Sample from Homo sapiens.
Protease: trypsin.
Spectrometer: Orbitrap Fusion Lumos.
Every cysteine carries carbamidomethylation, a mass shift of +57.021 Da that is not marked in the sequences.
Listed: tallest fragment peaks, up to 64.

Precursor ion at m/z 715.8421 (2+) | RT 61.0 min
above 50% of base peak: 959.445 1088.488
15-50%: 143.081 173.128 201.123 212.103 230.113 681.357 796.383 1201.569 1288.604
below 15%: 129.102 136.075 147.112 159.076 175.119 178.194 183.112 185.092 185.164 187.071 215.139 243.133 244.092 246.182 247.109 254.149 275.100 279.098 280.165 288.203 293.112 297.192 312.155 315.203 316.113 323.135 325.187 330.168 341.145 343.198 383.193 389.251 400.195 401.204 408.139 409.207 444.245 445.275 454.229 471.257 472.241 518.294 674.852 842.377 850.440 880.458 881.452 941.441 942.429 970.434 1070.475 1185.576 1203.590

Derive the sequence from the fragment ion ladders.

The precursor's neutral mass is 1429.670 Da, given m/z 715.8421 and charge 2+.

Take water plus a proton (19.018) as the start and read the y series from the C-terminus:
y1 175.119: +156.101 = R
y2 288.203: +113.084 = L/I
y3 389.251: +101.048 = T
y4 518.294: +129.043 = E
y5 681.357: +163.063 = Y
y6 796.383: +115.026 = D
y7 959.445: +163.062 = Y
y8 1088.488: +129.043 = E
y9 1201.569: +113.081 = L/I
y10 1288.604: +87.035 = S
From the end of the y ladder to the whole peptide (MH+): 142.07 = a mass that would fit A + A

From a start of one proton (1.007), the b ions read from the N-terminal end:
b2 143.081: +142.074 = a mass that would fit A + A
b3 230.113: +87.032 = S
b4 343.198: +113.085 = L/I
b5 472.241: +129.043 = E

That gives [gap 142.074]SLEYDYETLR; these steps do not settle the rest. Each L may be isoleucine.

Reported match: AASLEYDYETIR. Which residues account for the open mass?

AA accounts for the 142.074 gap (calc. 142.074).
Its calculated mass is 1429.673 Da, and the precursor gives 1429.670.

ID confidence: 99%
Explained peaks: imm(Y) (136.08); b2 (143.08); int AS (159.08); int SL-CO (173.13); y1 (175.12); int SL-H2O (183.11); int SL (201.12); b3-H2O (212.10); int TI (215.14); b3 (230.11); int LE (243.13); int EY-H2O (275.10); int YD (279.10); y2 (288.20); int EY (293.11); int SLE-H2O (312.16); a4 (315.20); b4-H2O (325.19); int SLE (330.17); b4 (343.20); y3 (389.25); int ASLE (401.20); int EYD (408.14); a5 (444.25); b5-H2O (454.23); b5 (472.24); y4 (518.29); y5 (681.36); y6 (796.38); y7-H2O (941.44); y7 (959.45); y8-H2O (1070.48); y8 (1088.49); y9 (1201.57); y10 (1288.60)